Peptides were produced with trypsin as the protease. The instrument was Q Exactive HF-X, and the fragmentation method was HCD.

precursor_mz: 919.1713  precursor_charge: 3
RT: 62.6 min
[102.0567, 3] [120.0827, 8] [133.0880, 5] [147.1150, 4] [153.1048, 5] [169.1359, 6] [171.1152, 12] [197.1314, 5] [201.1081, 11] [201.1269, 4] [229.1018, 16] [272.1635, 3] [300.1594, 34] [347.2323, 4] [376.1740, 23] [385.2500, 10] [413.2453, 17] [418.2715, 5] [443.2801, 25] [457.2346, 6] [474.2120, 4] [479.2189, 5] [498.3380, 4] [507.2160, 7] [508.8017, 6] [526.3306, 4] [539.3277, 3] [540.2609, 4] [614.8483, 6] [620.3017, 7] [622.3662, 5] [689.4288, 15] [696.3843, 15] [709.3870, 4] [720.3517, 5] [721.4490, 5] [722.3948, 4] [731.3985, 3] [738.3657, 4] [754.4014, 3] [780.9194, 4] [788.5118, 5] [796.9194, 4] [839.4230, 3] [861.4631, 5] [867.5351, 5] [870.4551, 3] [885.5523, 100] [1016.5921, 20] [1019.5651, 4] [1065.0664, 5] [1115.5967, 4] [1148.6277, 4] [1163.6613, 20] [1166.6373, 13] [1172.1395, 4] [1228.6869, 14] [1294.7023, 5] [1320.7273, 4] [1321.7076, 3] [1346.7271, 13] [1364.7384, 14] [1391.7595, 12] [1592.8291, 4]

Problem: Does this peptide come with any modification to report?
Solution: None to report.

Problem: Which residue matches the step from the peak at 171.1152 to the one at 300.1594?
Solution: A difference of 129.0442 is observed; it matches glutamate (E), residue mass 129.0426.

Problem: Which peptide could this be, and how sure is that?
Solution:
* LGEIITPHGTFPTPMFMPVGTLATVK (secure)

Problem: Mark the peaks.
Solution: 885.5523 [y9], 300.1594 [b3], 443.2801 [y9^2], 376.1740 [int(PMF)], 1016.5921 [y10], 1163.6613 [y11], 413.2453 [b4], 229.1018 [int(PM)], 696.3843 [y13^2], 689.4288 [y7], 1364.7384 [b13], 1166.6373 [b11], 1346.7271 [b13-H2O], 1391.7595 [y13], 171.1152 [b2], 201.1081 [int(PM-CO)], 385.2500 [a4], 120.0827 [F immonium], 507.2160 [int(PMFM)], 508.8017 [y10^2], 169.1359 [int(PV-CO)], 418.2715 [y4], 197.1314 [int(PV)], 1294.7023 [y12], 867.5351 [y9-H2O], 153.1048 [b2-H2O], 1065.0664 [y20^2], 526.3306 [b5], 498.3380 [a5], 1148.6277 [b11-H2O], 1115.5967 [y21^2], 347.2323 [y3], 540.2609 [int(PHGTF)], 1172.1395 [y22^2], 1592.8291 [b15], 1019.5651 [b10], 796.9194 [b15^2], 201.1269 [y4-NH3^2], 147.1150 [y1], 722.3948 [b14-H2O^2], 1321.7076 [y25^2], 539.3277 [int(PVGTLA)], 731.3985 [b14^2], 870.4551 [b16^2], 272.1635 [a3], 102.0567 [E immonium]